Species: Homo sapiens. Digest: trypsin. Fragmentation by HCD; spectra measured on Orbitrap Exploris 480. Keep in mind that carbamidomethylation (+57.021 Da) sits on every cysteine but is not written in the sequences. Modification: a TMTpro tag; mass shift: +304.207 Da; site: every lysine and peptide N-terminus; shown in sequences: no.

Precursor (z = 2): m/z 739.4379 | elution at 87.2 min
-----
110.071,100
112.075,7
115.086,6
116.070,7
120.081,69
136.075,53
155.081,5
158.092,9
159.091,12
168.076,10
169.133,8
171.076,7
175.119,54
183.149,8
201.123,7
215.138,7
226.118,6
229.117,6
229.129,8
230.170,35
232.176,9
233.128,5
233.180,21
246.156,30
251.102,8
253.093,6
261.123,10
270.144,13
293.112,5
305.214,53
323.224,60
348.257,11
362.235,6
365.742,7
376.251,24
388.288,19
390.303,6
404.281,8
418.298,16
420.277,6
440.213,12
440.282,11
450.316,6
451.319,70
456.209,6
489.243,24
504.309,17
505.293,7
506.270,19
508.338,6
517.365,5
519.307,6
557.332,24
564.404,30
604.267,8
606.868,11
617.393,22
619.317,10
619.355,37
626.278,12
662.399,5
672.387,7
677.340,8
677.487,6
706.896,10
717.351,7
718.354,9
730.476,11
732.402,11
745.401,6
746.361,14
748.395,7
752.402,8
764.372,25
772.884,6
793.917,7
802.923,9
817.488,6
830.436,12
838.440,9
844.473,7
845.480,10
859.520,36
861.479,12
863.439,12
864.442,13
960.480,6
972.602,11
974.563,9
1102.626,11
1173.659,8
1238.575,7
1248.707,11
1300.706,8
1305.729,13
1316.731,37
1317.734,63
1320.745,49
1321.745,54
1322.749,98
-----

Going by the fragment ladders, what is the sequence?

For precursor m/z 739.4379 and charge 2+: neutral mass 1476.861 Da.

y fragments, read from the C-terminus, starting with one water and one proton (19.018):
y1 175.119: +156.101 = R
y2 246.156: +71.037 = A
y4 506.270: +260.114 = possibly L/I + M(+15.99), or P + Y (order not shown)
y5 619.355: +113.085 = L/I
y6 748.395: +129.040 = E
y7 861.479: +113.084 = L/I
y8 974.563: +113.084 = L/I
y9 1102.626: +128.063 = Q
From the last y ion to the intact peptide (MH+): 375.24 = A with the terminal +304.21

Starting from a proton (1.007), the b series reads from the N-terminus:
b1 376.251: +375.244 = A with the terminal +304.21
b2 504.309: +128.058 = Q
b3 617.393: +113.084 = L/I
b4 730.476: +113.083 = L/I
b5 859.520: +129.044 = E
b6 972.602: +113.082 = L/I

So far the sequence reads AQLLEL[260.114 Da]AR, with masses in place of the unread parts. Leu and Ile weigh the same, so both are written L.

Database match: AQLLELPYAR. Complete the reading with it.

- PY: calculated 260.116, observed 260.114
The peptide's calculated mass is 1476.863 Da.

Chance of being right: 0.99
Assignments: 136.075 is imm Y, 158.092 is y1-NH3, 175.119 is y1, 229.129 is y2-NH3, 246.156 is y2, 305.214 is intact tag, 348.257 is a1, 376.251 is b1, 489.243 is y4-NH3, 504.309 is b2, 506.270 is y4, 617.393 is b3, 619.355 is y5, 730.476 is b4, 748.395 is y6, 859.520 is b5, 861.479 is y7, 972.602 is b6, 974.563 is y8, 1102.626 is y9